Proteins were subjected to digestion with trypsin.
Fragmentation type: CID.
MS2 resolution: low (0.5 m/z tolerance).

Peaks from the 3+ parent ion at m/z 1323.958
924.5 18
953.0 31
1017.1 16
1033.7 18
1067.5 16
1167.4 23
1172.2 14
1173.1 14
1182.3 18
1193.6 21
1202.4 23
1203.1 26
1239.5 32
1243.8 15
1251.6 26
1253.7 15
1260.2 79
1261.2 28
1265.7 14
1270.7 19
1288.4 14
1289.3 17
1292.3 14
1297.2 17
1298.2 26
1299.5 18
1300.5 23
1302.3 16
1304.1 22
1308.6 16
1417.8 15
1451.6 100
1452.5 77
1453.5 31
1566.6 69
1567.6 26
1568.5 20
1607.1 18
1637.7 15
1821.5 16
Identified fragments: 1182.3 y_10 | 1451.6 y_13 +PGD | 1566.6 y_14 +D | 1637.7 y_15 +A | 924.5 y_17 2+ +PL | 953.0 y_18 2+ +G | 1067.5 y_20 2+ +VE | 1173.1 y_22 2+ +VI | 1302.3 y_24 2+ +EE | 1607.1 y_29 2+ | 1033.7 b_19 2+ | 1167.4 b_22 2+ +GPL | 1260.2 b_24 2+ +AD | 1308.6 b_25 2+ +P | 1193.6 b_23-H2O 2+ | 1202.4 b_23 2+ or a_12 | 1452.5 y_13 M+1 | 1567.6 y_14 M+1
Hits:
1. QVDSSGAIDTQQHEEVIVEGPLADPGDLEADIESFMK (strong, 90%)
PTMs: none
Matched intensity: 58%
Cleavages seen: 11 of 36